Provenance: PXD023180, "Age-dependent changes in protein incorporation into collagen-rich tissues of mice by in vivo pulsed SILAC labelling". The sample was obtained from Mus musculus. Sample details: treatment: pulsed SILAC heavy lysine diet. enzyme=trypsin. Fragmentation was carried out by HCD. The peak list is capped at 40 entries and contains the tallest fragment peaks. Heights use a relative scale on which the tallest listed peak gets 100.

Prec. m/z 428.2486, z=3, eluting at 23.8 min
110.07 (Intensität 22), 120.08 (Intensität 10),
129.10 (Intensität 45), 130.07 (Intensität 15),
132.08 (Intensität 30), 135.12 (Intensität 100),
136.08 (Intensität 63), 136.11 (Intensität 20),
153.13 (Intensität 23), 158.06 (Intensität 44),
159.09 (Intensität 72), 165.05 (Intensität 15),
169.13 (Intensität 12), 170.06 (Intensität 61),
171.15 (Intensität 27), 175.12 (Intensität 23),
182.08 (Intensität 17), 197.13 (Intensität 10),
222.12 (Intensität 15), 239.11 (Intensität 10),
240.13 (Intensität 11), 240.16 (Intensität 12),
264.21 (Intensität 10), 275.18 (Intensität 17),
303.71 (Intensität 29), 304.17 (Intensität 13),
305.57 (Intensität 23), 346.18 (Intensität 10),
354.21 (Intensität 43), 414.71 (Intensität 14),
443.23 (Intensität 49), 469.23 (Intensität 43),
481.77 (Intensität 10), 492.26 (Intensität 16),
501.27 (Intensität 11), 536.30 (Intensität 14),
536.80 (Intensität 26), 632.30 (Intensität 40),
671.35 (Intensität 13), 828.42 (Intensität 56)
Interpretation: WK(+6.02)K(+6.02)PVYDGGSK(+6.02)
Estimated confidence: very strong, 99%
Molecular formula: C41[13C]18H89N15O16
Mass error: +1.9 ppm
Matched intensity: 46%
Bond coverage: 7 of 10
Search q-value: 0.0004
Source protein: Titin (Ttn, A2ASS6)
Protein positions: 26412-26422
Peaks accounted for:
mz,ion
135.12,y1-H2O
136.08,Imm-Y
136.11,y1-NH3
153.13,y1
159.09,Imm-W
240.16,y2
304.17,b2-NH3
354.21,y4
414.71,y8^2+
469.23,y5
481.77,y9^2+
632.30,y6
828.42,y8